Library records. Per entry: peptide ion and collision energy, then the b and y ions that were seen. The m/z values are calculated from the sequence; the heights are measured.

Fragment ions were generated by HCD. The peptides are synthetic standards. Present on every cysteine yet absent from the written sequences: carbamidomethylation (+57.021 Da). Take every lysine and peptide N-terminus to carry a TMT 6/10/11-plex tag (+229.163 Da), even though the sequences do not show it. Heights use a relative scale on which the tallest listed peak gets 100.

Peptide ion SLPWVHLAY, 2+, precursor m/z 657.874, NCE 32
182.081 2.0 (y1+)
253.118 1.0 (y2+)
317.202 2.0 (b1+)
430.286 11.0 (b2+)
475.276 96.0 (b6++)
503.261 8.0 (y4+)
527.339 1.0 (b3+)
531.819 31.0 (b7++)
567.337 21.0 (b8++)
713.418 32.0 (b4+)
812.487 100.0 (b5+)
949.546 5.0 (b6+)

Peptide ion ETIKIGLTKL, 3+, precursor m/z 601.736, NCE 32
359.213 37.0 (b1+)
460.260 19.0 (b2+)
465.805 66.0 (b4++)
489.360 18.0 (y2+)
522.347 100.0 (b5++)
550.858 52.0 (b6++)
590.407 54.0 (y3+)
607.400 61.0 (b7++)
615.931 47.0 (y7++)
657.924 17.0 (b8++)
672.473 22.0 (y8++)
703.492 19.0 (y4+)
722.997 73.0 (y9++)
760.513 72.0 (y5+)
873.597 23.0 (y6+)

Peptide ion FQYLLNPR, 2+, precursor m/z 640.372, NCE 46
175.119 30.0 (y1+)
272.172 39.0 (y2+)
377.239 41.0 (b1+)
386.215 8.0 (y3+)
499.299 8.0 (y4+)
505.297 100.0 (b2+)
612.383 6.0 (y5+)
668.361 75.0 (b3+)
775.446 7.0 (y6+)
781.445 31.0 (b4+)
894.529 4.0 (b5+)
903.505 6.0 (y7+)
1008.572 2.0 (b6+)

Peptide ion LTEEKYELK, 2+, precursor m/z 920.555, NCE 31
343.254 49.0 (b1+)
376.276 100.0 (y1+)
444.302 20.0 (b2+)
489.360 58.0 (y2+)
569.865 25.0 (y5++)
573.345 24.0 (b3+)
618.402 23.0 (y3+)
634.387 34.0 (y6++)
676.379 20.0 (b7++)
698.908 22.0 (y7++)
702.387 24.0 (b4+)
732.921 15.0 (b8++)
749.432 33.0 (y8++)
781.466 32.0 (y4+)
1059.645 28.0 (b5+)
1138.724 27.0 (y5+)
1222.708 23.0 (b6+)
1267.766 17.0 (y6+)
1351.751 43.0 (b7+)
1396.809 12.0 (y7+)
1464.835 37.0 (b8+)
1497.856 38.0 (y8+)

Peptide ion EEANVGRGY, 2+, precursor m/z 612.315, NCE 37
182.081 14.3 (y1+)
239.103 24.3 (y2+)
359.213 27.1 (b1+)
395.204 4.3 (y3+)
452.225 10.0 (y4+)
488.255 38.6 (b2+)
493.267 44.3 (b7++)
521.778 10.0 (b8++)
551.294 10.0 (y5+)
559.292 32.9 (b3+)
665.337 10.0 (y6+)
673.335 100.0 (b4+)
736.374 37.1 (y7+)
772.404 34.3 (b5+)
829.425 28.6 (b6+)
865.416 31.4 (y8+)

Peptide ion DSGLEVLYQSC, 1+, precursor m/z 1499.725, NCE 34
179.048 2.0 (y1+)
266.081 3.0 (y2+)
345.197 14.0 (b1+)
432.229 7.0 (b2+)
489.251 14.0 (b3+)
602.335 24.0 (b4+)
731.377 100.0 (b5+)
830.446 65.0 (b6+)
943.530 42.0 (b7+)
1106.593 11.0 (b8+)
1234.652 6.0 (b9+)
1321.684 1.0 (b10+)